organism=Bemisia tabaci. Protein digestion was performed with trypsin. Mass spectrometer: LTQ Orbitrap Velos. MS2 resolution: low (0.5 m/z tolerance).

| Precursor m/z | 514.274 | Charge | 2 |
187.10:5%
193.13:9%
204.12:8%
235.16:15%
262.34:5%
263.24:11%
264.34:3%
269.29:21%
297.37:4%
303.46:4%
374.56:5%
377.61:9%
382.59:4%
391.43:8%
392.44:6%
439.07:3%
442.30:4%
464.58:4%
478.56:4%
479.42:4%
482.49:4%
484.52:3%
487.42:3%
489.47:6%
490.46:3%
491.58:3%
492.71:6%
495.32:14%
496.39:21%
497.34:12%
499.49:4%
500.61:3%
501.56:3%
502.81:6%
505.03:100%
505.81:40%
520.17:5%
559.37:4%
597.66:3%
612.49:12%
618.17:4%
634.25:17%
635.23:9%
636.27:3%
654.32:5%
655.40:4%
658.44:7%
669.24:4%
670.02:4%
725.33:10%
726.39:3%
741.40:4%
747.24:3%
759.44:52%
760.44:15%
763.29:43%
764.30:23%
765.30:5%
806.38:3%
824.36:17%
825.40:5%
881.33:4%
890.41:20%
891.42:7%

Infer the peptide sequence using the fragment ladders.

Precursor: m/z 514.274; charge: 2+; neutral mass: 1026.533 Da.

y ladder, read from the C-terminal end, beginning with water plus a proton (19.018):
y2 204.12: +185.10 = a gap (could be A + N, or G + K/Q, in either order)
y? 658.44: +454.32 = a stretch of undetermined residues
y? 759.44: +101.00 = T
y? 890.41: +130.97 = M
Step from the final y ion to the whole peptide (MH+): 137.13 = H

With a proton (1.007) as the starting point, the b ladder from the N-terminus reads:
b2 269.29: +268.28 = a gap (could be H + M, in either order)
b? 654.32: +385.03 = a stretch of undetermined residues
b? 725.33: +71.01 = A
b? 824.36: +99.03 = V
b? 881.33: +56.97 = G
From: last b ion; to: whole peptide (MH+ - H2O); difference: 128.20 = K/Q

Between the cleavages of b 654.32 and y 658.44, by the precursor mass: 284.21 = a gap (could be F + H, or H + M(+15.99), or K/Q + R, in either order)

Putting the steps together: HMT[284.21]AVG(K/Q). This is not a full sequence.

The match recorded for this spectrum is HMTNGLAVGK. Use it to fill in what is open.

284.21: NGL, 284.148 by calculation
Peptide mass: 1026.528 Da (calculated).

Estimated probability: 0.90
Identified fragments:
  204.12 y2
  658.44 y7
  759.44 y8
  890.41 y9
  269.29 b2
  654.32 b6
  725.33 b7
  824.36 b8
  881.33 b9
  187.10 y2-NH3
  741.40 y8-H2O
  806.38 b8-H2O
  505.03 precursor-H2O²⁺
  726.39 b7 isotope
  760.44 y8 isotope
  825.40 b8 isotope
  891.42 y9 isotope